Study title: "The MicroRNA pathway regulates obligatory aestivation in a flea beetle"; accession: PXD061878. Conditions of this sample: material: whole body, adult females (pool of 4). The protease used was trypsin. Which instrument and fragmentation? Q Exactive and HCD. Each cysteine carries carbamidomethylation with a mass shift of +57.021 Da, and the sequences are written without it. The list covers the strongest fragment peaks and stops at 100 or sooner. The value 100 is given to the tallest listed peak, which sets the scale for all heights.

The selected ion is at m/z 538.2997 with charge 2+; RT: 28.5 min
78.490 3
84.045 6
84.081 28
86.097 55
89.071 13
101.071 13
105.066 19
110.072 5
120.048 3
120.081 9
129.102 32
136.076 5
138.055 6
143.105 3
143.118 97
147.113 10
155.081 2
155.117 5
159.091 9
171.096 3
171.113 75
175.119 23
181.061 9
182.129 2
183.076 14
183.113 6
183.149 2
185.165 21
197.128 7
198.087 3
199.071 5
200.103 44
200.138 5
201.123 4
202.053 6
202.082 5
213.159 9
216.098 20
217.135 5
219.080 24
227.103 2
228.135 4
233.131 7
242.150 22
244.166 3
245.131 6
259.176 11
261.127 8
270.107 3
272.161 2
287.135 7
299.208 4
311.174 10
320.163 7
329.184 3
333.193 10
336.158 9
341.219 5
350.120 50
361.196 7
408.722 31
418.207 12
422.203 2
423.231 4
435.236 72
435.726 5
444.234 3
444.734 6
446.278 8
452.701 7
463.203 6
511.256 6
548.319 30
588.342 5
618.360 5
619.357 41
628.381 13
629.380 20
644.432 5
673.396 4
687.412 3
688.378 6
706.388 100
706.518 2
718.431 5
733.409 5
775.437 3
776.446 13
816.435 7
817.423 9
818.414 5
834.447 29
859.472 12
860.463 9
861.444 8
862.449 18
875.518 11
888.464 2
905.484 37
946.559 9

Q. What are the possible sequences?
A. GIAQSALPYR
Estimated confidence: very high, 99%

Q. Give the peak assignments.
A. 175.12 is y1, 435.24 is y3, 548.32 is y4, 619.36 is y5, 706.39 is y6, 834.45 is y7, 905.48 is y8, 171.11 is b2, 242.15 is b3, 418.21 is y3-NH3, 688.38 is y6-H2O, 816.44 is y7-H2O, 817.42 is y7-NH3, 408.72 is y7-H2O^2, 888.46 is y8-NH3, 444.73 is y8-NH3^2, 511.26 is b6-NH3, 143.12 is a2, 198.09 is internal QS-H2O, 200.10 is internal AQ, 216.10 is internal QS, 272.16 is internal SAL, 287.14 is internal AQS, 84.05 is Imm-Q-NH3, 86.10 is Imm-L/I, 101.07 is Imm-Q, 136.08 is Imm-Y

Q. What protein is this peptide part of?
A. Small ribosomal subunit protein uS15 (PSYICH_LOCUS7398, A0A9P0CWC8), residues 10 to 19.

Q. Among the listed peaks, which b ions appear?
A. b2 and b3.